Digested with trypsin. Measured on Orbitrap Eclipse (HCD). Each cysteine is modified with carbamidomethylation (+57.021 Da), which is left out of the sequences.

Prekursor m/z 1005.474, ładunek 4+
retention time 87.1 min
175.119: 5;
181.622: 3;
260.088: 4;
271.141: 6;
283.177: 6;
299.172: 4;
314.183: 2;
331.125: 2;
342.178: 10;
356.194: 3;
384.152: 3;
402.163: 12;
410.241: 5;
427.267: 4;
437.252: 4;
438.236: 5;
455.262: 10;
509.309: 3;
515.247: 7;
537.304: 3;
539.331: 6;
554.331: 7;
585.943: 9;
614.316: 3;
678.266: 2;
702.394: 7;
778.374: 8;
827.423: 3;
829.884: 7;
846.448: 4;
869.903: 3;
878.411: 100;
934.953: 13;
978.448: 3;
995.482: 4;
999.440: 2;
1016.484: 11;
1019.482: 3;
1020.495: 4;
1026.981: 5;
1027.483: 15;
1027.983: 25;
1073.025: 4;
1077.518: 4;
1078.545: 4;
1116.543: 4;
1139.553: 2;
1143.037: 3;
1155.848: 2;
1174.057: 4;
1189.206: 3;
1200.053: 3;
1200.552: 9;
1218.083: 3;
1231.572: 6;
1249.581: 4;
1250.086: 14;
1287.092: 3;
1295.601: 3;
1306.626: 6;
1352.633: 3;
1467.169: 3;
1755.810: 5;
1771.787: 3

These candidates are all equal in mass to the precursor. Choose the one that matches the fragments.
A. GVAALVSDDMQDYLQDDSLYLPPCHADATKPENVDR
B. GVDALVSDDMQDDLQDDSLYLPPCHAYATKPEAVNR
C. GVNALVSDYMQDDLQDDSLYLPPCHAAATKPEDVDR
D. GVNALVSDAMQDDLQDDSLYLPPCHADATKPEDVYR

D fits best. For the b and y ions, the match counts are 3 for A, 1 for B, 7 for C and 23 for D.

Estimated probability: 0.90
Annotated peaks:
878.411 → y15++
934.953 → y16++
1016.484 → y17++
342.178 → b4+
455.262 → b5+
585.943 → y15+++
778.374 → y6+
554.331 → b6+
829.884 → y14++
271.141 → b3+
1231.572 → y21++
175.119 → y1+
1755.810 → y15+
438.236 → b5-NH3+
437.252 → y3+
1078.545 → y9+
1116.543 → y19++
1073.025 → y18++
427.267 → a5+
1174.057 → y20++
299.172 → internal NAL
1295.601 → y22++
537.304 → b6-NH3+
978.448 → y25+++
1467.169 → y25++
1287.092 → y22-NH3++
869.903 → y15-NH3++
827.423 → b9+
314.183 → a4+
678.266 → internal PPCHAD
1155.848 → y30+++
Another precursor seems to contribute: SGDAAIVDMVPGKPM[Oxidation]CVESFSDYPPLGR (3+), giving b3+ 260.088, b4+ 331.125, b5+ 402.163, b6+ 515.247, y5+ 539.331, b7+ 614.316, y6+ 702.394